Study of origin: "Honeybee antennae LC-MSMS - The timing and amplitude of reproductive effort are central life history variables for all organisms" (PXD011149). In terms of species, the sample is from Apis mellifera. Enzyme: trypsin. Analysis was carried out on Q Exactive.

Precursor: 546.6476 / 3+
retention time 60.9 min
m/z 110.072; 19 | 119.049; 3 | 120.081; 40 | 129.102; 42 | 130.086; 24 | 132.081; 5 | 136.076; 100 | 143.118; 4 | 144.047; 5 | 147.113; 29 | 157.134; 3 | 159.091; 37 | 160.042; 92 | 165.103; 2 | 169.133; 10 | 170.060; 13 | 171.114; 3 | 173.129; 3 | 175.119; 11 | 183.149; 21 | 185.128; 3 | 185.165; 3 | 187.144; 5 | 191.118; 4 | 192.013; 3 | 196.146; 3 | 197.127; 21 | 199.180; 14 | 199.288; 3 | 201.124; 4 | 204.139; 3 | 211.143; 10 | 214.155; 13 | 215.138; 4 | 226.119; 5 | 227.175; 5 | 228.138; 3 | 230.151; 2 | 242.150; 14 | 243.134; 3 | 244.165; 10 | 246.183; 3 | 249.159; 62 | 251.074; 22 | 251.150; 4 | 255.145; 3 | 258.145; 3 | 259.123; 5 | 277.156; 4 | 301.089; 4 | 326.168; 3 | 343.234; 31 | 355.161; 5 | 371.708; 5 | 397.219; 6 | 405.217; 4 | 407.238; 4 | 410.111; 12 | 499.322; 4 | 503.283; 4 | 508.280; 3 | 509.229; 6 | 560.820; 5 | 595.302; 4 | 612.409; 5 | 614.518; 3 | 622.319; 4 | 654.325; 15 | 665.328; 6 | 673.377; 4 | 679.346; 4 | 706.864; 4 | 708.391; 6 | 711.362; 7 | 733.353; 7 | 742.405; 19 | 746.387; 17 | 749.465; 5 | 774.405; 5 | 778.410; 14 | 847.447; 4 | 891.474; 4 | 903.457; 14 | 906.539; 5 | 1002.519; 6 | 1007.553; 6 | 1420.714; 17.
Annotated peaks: y1 147.113; y2 246.183; y3 343.234; y5 499.322; y6 612.409; y7 749.465; y9 1007.553; y10(2+) 560.820; b2 277.156; b3 405.217; y1-18 129.102; y1-17 130.086; b6-18 742.405; a2 249.159; internal HLGV 407.238; Imm-H 110.072; Imm-Y 136.076
Sequence: YIQLIEEHLGVPVK [99%]
PTMs: none
Molecular formula: C77H124N18O21
Precursor error: +1.3 ppm
Bond coverage: 10 of 13
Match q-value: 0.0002
Measured neutral mass: 1636.921 Da
Order not shown by the fragments: Y1-I2, G10-V11